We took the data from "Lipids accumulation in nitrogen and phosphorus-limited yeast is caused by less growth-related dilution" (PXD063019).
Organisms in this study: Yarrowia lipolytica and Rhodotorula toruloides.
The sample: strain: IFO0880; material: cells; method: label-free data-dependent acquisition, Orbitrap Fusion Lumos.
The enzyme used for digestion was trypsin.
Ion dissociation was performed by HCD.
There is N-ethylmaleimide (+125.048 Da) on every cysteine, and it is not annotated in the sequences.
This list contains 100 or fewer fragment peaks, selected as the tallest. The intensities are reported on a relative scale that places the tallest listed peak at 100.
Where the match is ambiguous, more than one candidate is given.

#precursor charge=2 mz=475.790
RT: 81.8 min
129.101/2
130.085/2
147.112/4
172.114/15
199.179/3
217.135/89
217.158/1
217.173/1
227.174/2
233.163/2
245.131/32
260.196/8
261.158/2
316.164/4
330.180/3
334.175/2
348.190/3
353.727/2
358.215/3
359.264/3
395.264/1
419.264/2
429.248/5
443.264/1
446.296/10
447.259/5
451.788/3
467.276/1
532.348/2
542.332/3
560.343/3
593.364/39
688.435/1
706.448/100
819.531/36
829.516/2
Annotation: y1 +K 147.112; y2 +L 260.196; y3 +V 359.264; y4 +S 446.296; y5 +F 593.364; y6 +I 706.448; y6^2 353.727; y7 +L 819.531; b2 +ML 245.131; b3 +I 358.215; y1-H2O 129.101; y1-NH3 130.085; y6-H2O 688.435; a2 217.135; prec-NH3^2 467.276; int LI-CO 199.179; int LI 227.174; int IF-CO 233.163; int IF 261.158; int FSV-H2O 316.164; int IFS-H2O 330.180; int FSV 334.175; int IFS 348.190; int IFSV 447.259
Sequences that fit: {"MLIFSVLK": "99%"}
Modified residues: none
Formula: C46H79N9O10S
Bonds covered: 7 of 7
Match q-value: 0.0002